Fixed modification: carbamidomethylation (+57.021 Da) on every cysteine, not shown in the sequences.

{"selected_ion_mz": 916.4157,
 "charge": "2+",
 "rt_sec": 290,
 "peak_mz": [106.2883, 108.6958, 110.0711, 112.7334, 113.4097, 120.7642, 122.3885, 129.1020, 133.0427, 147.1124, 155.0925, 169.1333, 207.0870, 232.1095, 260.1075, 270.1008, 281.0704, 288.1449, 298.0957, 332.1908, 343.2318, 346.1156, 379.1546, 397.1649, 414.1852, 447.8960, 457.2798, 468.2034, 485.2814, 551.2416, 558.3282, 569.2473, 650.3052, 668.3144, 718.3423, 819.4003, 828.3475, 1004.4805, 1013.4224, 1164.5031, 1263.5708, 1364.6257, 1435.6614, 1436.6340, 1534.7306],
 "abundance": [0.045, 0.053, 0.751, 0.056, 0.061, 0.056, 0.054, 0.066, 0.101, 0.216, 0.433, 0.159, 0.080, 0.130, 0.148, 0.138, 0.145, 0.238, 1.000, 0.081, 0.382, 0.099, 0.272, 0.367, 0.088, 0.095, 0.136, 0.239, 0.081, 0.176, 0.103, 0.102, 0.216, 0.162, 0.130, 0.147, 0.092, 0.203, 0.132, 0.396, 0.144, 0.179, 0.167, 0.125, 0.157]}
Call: HCVATVCGQTCTNPVK
Assignment confidence: 99%
Alternative assignments: none in contention
Mods: only the fixed ones | Molecular formula: C73H122N24O25S3 | Calculated mass: 1830.8175 Da | Error: -0.4 ppm | Explained intensity: 78% | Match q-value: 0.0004 | Measured neutral mass: 1830.817 Da
Fragment annotation:
147.1124,y1
343.2318,y3
457.2798,y4
558.3282,y5
718.3423,y6
819.4003,y7
1004.4805,y9
1164.5031,y10
1263.5708,y11
1364.6257,y12
1435.6614,y13
1534.7306,y14
298.0957,b2
397.1649,b3
468.2034,b4
569.2473,b5
668.3144,b6
828.3475,b7
1013.4224,b9
129.1020,y1-H2O
379.1546,b3-H2O
551.2416,b5-H2O
650.3052,b6-H2O
270.1008,a2
232.1095,internal CV-CO
260.1075,internal CV
346.1156,internal CGQ
110.0711,imm(H)
133.0427,imm(C(cam))

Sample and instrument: Peptides were produced with trypsin as the protease. Spectra from Orbitrap Fusion Lumos.